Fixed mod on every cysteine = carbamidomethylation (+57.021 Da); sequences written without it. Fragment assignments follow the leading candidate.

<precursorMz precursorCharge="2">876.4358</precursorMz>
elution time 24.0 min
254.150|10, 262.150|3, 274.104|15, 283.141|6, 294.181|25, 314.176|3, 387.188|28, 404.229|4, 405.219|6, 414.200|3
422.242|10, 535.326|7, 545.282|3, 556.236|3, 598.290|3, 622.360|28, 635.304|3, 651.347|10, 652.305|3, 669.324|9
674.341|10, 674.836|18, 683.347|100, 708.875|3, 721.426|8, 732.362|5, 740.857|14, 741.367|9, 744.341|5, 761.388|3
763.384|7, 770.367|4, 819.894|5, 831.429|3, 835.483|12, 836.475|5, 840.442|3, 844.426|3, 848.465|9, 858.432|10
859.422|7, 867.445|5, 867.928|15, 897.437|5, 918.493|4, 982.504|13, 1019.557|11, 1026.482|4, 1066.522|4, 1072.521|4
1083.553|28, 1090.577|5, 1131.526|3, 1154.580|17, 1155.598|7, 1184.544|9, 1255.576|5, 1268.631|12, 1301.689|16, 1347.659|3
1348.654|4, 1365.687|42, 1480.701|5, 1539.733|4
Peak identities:
683.347 → y(12)^2
1365.687 → y(12)
387.188 → b(4)
622.360 → y(5)
1083.553 → y(9)
294.181 → y(2)
674.836 → y(12)-NH3^2
1154.580 → y(10)
1301.689 → y(12)-CH4SO
867.928 → parent-NH3^2
274.104 → internal-SAD
740.857 → y(13)^2
982.504 → y(8)
835.483 → y(7)
1268.631 → y(11)
1019.557 → y(9)-CH4SO
674.341 → y(12)-H2O^2
422.242 → y(3)
254.150 → b(3)-H2O
651.347 → y(12)-CH4SO^2
669.324 → b(7)
721.426 → y(6)
535.326 → y(4)
405.219 → y(3)-NH3
283.141 → internal-PNA
867.445 → parent-H2O^2
1480.701 → y(13)
819.894 → y(15)^2
1066.522 → y(9)-NH3
770.367 → b(8)
1348.654 → y(12)-NH3
404.229 → y(3)-H2O
598.290 → b(6)
1347.659 → y(12)-H2O
652.305 → b(7)-NH3
Interpretation: LSADPNATM[Oxidation]NVSLQFK
Probability correct: 99%
Chemical formula: C75H122N20O26S | Matched intensity: 78% | Bonds covered: 13 of 15

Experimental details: The biological source of the sample is Myxococcus xanthus DK 1622. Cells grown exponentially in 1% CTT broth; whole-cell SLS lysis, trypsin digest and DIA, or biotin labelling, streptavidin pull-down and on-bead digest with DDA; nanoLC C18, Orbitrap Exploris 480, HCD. The sample: strain: DK1622 background; material: cells. Proteolysis was carried out with trypsin. The instrument in this experiment was Orbitrap Exploris 480; ions were fragmented by HCD.